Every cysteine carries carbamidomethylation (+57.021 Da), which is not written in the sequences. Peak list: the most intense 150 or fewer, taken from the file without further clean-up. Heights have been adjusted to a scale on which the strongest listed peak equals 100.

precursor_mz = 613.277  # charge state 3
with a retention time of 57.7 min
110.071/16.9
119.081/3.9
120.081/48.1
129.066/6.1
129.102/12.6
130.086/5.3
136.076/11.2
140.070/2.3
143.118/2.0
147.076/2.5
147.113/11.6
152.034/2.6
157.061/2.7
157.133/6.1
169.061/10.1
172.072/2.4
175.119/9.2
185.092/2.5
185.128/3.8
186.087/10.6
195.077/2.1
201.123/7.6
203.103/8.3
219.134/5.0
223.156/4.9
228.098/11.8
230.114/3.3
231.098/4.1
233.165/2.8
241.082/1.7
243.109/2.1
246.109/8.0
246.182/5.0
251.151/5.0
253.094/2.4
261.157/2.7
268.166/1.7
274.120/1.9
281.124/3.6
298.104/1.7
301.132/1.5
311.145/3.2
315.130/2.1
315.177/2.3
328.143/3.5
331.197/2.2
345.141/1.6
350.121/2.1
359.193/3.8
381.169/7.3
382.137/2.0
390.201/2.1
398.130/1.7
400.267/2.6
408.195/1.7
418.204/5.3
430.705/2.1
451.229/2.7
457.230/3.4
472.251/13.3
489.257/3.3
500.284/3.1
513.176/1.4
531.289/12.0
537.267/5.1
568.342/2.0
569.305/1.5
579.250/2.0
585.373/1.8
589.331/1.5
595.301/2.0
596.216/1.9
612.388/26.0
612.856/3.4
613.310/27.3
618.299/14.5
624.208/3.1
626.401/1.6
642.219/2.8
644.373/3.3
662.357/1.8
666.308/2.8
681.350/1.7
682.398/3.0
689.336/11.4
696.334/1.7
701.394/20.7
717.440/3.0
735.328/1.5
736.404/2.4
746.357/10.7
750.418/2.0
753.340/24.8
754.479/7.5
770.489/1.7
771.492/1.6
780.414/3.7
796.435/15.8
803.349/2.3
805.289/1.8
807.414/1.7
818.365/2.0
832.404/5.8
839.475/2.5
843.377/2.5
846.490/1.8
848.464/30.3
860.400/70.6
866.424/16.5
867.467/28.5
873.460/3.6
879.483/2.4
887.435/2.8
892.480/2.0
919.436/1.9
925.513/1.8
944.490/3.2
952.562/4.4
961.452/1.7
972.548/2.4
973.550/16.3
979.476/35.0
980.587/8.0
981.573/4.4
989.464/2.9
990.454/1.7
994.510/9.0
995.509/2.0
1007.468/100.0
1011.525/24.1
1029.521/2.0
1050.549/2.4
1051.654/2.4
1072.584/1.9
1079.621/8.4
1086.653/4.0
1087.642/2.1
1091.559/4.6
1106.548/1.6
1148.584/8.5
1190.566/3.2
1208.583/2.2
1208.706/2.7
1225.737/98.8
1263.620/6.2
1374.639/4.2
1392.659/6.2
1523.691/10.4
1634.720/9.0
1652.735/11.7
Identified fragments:
mz,ion
110.071,immonium H
120.081,immonium F
136.076,immonium Y
169.061,b2-NH3
175.119,y1
186.087,b2
298.104,b3-NH3
315.130,b3
382.137,int EDH
418.204,y3
513.176,int MEDH
531.289,y4
644.373,y5
701.394,y6
753.340,y12-H2O++
818.365,y13-NH3++
848.464,y7
1011.525,y8
1148.584,y9
1263.620,y10
1374.639,y11-H2O
1392.659,y11
1523.691,y12
1634.720,y13-H2O
1652.735,y13
Proposed peptide: GQEMEDHYFGIINER - very strong, 99%
Modifications: none
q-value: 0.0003
Observed mass: 1836.809 Da

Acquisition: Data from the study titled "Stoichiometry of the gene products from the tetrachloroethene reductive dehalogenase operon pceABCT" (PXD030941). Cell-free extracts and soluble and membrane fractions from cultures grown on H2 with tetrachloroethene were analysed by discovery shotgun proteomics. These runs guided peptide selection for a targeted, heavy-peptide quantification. The protease used was trypsin. The instrument used was Orbitrap Exploris 480.